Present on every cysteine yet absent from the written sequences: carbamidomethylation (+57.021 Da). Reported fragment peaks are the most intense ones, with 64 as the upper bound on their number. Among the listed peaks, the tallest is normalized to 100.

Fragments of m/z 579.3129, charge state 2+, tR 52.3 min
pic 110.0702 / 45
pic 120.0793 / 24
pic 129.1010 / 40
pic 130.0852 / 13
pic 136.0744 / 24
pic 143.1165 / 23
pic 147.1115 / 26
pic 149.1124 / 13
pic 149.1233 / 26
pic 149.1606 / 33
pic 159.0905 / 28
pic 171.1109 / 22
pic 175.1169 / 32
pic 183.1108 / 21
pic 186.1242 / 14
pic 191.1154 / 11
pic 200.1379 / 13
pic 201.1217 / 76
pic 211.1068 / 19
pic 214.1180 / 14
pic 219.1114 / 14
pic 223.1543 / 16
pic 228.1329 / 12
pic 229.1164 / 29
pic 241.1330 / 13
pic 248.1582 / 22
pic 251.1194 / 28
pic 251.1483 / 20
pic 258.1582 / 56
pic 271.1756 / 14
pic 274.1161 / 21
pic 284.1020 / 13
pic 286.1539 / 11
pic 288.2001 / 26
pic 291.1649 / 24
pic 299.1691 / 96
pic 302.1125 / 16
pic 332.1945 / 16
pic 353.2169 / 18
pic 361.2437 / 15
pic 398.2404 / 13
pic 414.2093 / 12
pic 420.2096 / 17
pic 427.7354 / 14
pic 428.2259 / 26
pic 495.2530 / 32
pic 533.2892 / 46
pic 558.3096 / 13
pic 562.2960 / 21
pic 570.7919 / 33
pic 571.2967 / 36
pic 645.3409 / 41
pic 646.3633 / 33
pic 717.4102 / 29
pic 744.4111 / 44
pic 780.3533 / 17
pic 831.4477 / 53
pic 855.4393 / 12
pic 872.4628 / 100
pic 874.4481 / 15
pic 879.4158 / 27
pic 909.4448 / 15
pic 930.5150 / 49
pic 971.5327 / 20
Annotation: 110.0702 (immonium H), 120.0793 (immonium F), 159.0905 (immonium W), 175.1169 (y1), 258.1582 (a2), 286.1539 (b2), 414.2093 (b3), 427.7354 (y7-H2O^2), 428.2259 (y7-NH3^2), 558.3096 (y4), 570.7919 (p-NH3^2), 571.2967 (p-NH3^2 13C), 645.3409 (y5), 744.4111 (y6), 855.4393 (y7-NH3), 872.4628 (y7), 971.5327 (y8)
Candidates, best first: {"WVQVSHVFR": "firm"}
Mods: none; Molecular formula: C55H80N16O12; Calculated mass: 1156.6142 Da; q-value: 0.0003; Protein match: F-box only protein 50 (NCCRP1, Q6ZVX7); Residues: 227-235; Taxon: Homo sapiens; Precursor neutral mass: 1156.611 Da

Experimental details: Organism of origin: Homo sapiens. Digested with trypsin. MS used: Orbitrap Fusion Lumos.